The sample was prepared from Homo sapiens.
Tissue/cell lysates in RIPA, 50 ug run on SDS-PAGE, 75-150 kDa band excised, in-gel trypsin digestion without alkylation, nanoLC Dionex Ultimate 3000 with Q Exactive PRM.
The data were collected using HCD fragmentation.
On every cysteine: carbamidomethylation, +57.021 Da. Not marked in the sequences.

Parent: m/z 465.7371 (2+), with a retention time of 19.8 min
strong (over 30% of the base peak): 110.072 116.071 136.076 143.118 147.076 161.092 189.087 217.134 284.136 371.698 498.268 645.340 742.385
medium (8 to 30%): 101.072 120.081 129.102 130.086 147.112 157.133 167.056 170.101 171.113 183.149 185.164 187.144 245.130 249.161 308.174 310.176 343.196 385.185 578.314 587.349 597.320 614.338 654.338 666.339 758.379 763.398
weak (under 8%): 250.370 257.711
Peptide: TSPFLTHQ
Reliability: 0.99
Mods: none | Molecular formula: C42H63N11O13 | Explained intensity: 58%
Interpreted peaks:
ion	m/z
y6++	371.698
a2	161.092
y5	645.340
int PF-CO	217.134
b2	189.087
y4	498.268
y1	147.076
y2	284.136
y6	742.385
imm H	110.072
int PF	245.130
imm Q	101.072
imm F	120.081
y3	385.185